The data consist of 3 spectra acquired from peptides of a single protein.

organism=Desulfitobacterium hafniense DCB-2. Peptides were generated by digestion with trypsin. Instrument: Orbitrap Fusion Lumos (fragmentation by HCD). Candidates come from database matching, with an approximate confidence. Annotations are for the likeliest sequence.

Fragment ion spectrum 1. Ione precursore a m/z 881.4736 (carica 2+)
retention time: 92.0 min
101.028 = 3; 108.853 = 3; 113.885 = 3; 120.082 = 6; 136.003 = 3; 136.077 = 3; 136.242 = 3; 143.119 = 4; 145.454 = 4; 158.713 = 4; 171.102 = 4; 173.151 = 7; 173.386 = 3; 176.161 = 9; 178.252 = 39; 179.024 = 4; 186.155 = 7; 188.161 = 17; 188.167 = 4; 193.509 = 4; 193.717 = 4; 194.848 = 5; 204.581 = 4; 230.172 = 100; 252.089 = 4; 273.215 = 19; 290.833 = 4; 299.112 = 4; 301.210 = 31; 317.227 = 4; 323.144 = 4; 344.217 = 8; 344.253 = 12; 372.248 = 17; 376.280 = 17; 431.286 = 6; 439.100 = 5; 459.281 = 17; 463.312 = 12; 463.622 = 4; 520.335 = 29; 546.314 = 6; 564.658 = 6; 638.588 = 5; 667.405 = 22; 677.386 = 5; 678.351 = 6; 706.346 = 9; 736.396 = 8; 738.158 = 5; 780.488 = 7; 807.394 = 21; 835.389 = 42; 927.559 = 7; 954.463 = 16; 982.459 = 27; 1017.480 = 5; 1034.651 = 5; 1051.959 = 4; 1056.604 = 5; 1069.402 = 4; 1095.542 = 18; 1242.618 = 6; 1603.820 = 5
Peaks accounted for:
mz,ion
120.082,imm. F
230.172,intact tag
273.215,a1
301.210,b1
344.253,a2
372.248,b2
376.280,y1
431.286,a3
459.281,b3
463.312,y2
520.335,y3
546.314,b4
667.405,y4
678.351,a5
706.346,b5
780.488,y5
807.394,a6
835.389,b6
927.559,y6
954.463,a7
982.459,b7
1056.604,y7
1095.542,b8
1242.618,b9
Suggested sequence: (+229.16)-AASSC(+57.02)EFLFGSK(+229.16), 0.99

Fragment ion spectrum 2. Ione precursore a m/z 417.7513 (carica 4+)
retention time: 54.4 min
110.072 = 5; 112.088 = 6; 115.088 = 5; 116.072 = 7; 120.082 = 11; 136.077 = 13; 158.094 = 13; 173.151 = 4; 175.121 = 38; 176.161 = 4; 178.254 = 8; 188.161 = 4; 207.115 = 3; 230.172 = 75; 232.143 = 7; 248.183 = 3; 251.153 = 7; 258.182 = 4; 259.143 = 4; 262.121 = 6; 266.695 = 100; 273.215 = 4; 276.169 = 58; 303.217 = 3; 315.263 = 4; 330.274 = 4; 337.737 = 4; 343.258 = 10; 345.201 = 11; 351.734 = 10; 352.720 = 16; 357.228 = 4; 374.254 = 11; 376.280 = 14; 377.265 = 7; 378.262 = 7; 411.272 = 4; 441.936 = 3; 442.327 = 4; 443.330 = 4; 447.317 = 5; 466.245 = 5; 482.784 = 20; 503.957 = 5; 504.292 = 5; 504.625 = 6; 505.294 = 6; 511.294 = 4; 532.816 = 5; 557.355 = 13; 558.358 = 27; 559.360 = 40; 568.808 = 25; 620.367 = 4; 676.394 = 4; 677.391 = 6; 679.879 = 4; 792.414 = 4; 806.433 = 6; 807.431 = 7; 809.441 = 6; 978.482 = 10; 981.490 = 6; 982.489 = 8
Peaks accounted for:
mz,ion
112.088,imm. R-NH3
120.082,imm. F
158.094,y1-NH3
175.121,y1
230.172,intact tag
258.182,y2-NH3++
266.695,y2++
345.201,b1
351.734,b2++
352.720,y4++
441.936,y7+++
482.784,b4++
511.294,b5++
568.808,b6++
620.367,int K(+229.16)FD
677.391,int K(+229.16)FDG
Suggested sequence: (+229.16)-DK(+229.16)FDGDK(+229.16)R, 0.99

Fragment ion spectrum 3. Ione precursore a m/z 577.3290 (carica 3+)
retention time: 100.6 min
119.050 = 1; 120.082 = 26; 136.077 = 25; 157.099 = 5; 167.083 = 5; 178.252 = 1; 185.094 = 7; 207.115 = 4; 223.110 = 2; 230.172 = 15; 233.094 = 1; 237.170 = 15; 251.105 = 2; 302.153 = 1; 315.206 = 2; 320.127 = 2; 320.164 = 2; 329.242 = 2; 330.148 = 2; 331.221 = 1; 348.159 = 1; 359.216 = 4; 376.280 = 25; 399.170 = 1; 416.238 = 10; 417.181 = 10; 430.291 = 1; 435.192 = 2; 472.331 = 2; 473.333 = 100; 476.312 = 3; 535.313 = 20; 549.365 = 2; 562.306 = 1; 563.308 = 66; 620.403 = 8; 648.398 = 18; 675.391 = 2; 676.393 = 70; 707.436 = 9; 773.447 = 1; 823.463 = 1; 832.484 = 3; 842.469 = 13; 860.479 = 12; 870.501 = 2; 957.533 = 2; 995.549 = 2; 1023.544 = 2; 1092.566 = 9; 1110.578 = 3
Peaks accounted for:
mz,ion
120.082,imm. F
136.077,imm. Y
157.099,int PS-CO
167.083,int PS-H2O
185.094,int PS
223.110,int SY-CO
230.172,intact tag
233.094,int SY-H2O
237.170,y2++
251.105,int SY
330.148,int PSY-H2O
331.221,a1
348.159,int PSY
359.216,b1
376.280,y1
416.238,b2
435.192,int PSYS
473.333,y2
535.313,a3
563.308,b3
620.403,y3
648.398,a4
676.393,b4
707.436,y4
773.447,b5
832.484,a6
842.469,b6-H2O
860.479,b6
870.501,y5
957.533,y6
995.549,a7
1023.544,b7
1092.566,b8-H2O
1110.578,b8
Suggested sequence: (+229.16)-EGFIPSYSFPK(+229.16), 0.99

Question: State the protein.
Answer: DEAD/DEAH box helicase domain protein (Dhaf_0631, B8FV51).